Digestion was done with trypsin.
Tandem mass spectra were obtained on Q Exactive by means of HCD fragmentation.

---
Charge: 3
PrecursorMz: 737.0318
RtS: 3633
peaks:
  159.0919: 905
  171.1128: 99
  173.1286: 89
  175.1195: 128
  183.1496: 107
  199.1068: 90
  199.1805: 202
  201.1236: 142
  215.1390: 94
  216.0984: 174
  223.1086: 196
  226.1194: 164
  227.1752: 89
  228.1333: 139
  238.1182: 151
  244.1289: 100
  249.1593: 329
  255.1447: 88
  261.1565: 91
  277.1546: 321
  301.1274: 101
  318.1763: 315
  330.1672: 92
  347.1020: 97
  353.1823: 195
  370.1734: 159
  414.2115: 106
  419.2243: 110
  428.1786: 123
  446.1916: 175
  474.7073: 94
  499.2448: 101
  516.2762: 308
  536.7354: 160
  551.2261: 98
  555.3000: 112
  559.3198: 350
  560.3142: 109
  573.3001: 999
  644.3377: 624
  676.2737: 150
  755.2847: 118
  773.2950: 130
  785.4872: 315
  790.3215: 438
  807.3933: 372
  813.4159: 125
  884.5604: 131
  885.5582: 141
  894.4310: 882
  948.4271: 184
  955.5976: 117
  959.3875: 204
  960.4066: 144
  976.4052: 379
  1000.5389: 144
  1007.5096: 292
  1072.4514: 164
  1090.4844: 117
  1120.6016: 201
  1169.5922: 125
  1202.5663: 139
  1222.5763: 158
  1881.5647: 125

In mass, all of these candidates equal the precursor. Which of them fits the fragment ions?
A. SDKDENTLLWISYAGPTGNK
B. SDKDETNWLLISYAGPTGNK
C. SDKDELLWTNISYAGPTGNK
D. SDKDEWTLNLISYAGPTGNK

B.

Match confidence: 0.99
Labelled peaks:
y6	573.3001
imm W	159.0919
y9	894.4310
y7	644.3377
b7	790.3215
b8	976.4052
y8	807.3933
y3	318.1763
y5	516.2762
y10	1007.5096
b8-NH3	959.3875
internal-LL-CO	199.1805
y11	1120.6016
b4	446.1916
internal-TN	216.0984
b9-NH3	1072.4514
internal-AGP	226.1194
b9-NH3 2+	536.7354
internal-PTGN	370.1734
b6	676.2737
internal-IS	201.1236
b10	1202.5663
b7-NH3	773.2950
b4-H2O	428.1786
y4	419.2243
internal-NWL	414.2115
y5-NH3	499.2448
internal-NW	301.1274
y2-NH3	244.1289
internal-PT-CO	171.1128
y2	261.1565
internal-PT	199.1068
internal-IS-CO	173.1286
internal-LL	227.1752